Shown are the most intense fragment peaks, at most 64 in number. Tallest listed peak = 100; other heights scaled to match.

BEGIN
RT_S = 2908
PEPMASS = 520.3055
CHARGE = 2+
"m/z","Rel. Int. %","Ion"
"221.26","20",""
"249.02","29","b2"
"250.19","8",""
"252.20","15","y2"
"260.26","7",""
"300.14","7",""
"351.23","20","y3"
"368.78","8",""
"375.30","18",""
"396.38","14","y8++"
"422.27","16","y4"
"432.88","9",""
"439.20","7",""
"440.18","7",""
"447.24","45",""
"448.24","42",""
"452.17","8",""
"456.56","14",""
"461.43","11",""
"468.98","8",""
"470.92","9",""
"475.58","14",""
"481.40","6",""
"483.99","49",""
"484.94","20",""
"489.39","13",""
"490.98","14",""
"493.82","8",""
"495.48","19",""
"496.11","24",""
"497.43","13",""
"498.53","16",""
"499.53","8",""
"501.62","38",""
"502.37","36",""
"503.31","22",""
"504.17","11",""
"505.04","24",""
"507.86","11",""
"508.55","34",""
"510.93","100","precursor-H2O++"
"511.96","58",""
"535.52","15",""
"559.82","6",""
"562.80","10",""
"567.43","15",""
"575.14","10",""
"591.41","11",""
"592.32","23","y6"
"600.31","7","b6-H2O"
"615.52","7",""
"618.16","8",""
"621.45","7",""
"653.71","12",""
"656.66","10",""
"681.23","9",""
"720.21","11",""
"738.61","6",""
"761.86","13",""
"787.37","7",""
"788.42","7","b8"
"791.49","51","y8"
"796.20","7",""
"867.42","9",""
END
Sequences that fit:
1. TFAQGLAVAR[+6.0201], probability 0.99
PTMs: a heavy SILAC label on R10; Precursor error: +4.5 ppm; Explained intensity: 25%; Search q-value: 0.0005; Protein match: Glypican-4 (Gpc4, P51655)

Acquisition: Species: Mus musculus. Experimental condition: strain: TtT/GF; material: cultured cells; silac mix: vehicle (light) and TGFβ (heavy); fraction: fraction 19. The proteins had been digested by trypsin. Spectra from LTQ Orbitrap. Fragment tolerance: 0.5 m/z.